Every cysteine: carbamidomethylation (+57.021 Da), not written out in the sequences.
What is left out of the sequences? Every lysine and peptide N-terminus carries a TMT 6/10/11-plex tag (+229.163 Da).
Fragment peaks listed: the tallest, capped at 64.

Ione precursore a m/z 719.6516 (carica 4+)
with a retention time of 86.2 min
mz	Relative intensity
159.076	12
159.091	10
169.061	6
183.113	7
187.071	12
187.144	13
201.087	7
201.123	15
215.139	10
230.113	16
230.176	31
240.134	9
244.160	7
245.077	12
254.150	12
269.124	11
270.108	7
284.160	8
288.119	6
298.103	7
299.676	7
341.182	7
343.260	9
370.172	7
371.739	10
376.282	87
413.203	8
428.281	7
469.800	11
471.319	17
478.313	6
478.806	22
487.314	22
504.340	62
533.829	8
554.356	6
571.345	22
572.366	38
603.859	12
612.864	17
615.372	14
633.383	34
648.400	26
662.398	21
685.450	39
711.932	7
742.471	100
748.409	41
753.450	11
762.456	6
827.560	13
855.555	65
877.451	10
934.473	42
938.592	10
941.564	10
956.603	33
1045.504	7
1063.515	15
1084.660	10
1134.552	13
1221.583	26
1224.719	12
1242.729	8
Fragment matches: y1 = 376.28, y2 = 504.34, y3 = 633.38, y4 = 748.41, y5 = 877.45, y6 = 934.47, y7 = 1063.52, y8 = 1134.55, y9 = 1221.58, b1 = 343.26, b2 = 471.32, b3 = 572.37, b4 = 685.45, b5 = 742.47, b6 = 855.56, b7 = 956.60, b8 = 1084.66, b10 = 1242.73, y2-NH3 = 487.31, y2-NH3++ = 244.16, y3-H2O = 615.37, y7-H2O = 1045.50, b3-H2O = 554.36, b7-H2O = 938.59, b10-H2O = 1224.72, a6 = 827.56, internal GT = 159.08, internal EG-H2O = 169.06, internal TV-H2O = 183.11, internal EG = 187.07, internal TL-CO = 187.14, internal AE = 201.09, internal TV = 201.12, internal TL = 215.14, internal QT = 230.11, internal ED = 245.08, internal SAE-H2O = 270.11, internal SAE = 288.12
Top hit: LQTLGLTQGTVVTISAEGEDEQK
How sure: 0.99
Elemental formula: C118[13C]8H213N29[15N]2O44 | Theoretical neutral mass: 2874.5592 Da | Error: +6.3 ppm | Bond coverage: 18 of 22 | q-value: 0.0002 | Species: Escherichia coli | Residues the ladder does not order: G9-T10, V11-I14

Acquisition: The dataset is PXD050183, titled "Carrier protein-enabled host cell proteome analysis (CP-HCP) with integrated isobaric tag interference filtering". Sample organism: Escherichia coli. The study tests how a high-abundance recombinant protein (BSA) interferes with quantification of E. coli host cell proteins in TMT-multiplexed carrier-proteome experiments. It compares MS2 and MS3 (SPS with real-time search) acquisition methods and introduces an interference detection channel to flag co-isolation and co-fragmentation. DH5-alpha E. coli grown in LB, lysed, trypsin-digested, TMT-labelled and multiplexed with varying carrier proteome and BSA; analysed on Orbitrap Fusion by data-dependent MS2 or SPS-MS3 with real-time search. Sample conditions: strain: DH5-alpha; material: cell lysate digest; medium: LB broth. Digested with trypsin. The instrument was Orbitrap Fusion, and the fragmentation method was HCD.